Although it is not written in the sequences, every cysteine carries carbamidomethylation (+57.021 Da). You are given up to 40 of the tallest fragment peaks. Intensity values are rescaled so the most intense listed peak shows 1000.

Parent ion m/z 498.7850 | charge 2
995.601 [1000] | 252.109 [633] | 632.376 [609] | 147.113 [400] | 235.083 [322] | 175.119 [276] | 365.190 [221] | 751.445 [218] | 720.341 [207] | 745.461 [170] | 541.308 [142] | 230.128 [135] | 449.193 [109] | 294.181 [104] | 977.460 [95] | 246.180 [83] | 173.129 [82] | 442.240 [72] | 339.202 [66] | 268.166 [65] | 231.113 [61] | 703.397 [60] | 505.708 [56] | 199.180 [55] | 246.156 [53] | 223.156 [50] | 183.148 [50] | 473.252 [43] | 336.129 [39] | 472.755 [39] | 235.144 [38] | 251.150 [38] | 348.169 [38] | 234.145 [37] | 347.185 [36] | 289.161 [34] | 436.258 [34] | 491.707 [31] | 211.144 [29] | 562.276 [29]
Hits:
1. NHLPVAAFK (99%)
PTMs: none; Molecular formula: C47H73N13O11; Monoisotopic mass: 995.5553 Da; Cleavages seen: 6 of 8; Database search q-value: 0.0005; Measured neutral mass: 995.555 Da; Residues whose order the peaks leave open: N1-H2
Annotated peaks: 252.109 is b2; 632.376 is y6; 147.113 is y1; 235.083 is b2-NH3; 365.190 is b3; 745.461 is y7; 294.181 is y2; 339.202 is int(PVAA); 268.166 is y5++; 223.156 is int(HL-CO); 183.148 is int(LP-CO); 251.150 is int(HL); 348.169 is b3-NH3; 347.185 is b3-H2O; 436.258 is y4; 211.144 is int(LP)

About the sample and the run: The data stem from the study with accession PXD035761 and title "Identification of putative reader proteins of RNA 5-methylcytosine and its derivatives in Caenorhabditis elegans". The sample analysed here came from Caenorhabditis elegans. Protein digestion was performed with trypsin. Tandem mass spectra were obtained on Q Exactive. Where isotope peaks gave a fragment's charge, it was converted to its singly charged m/z.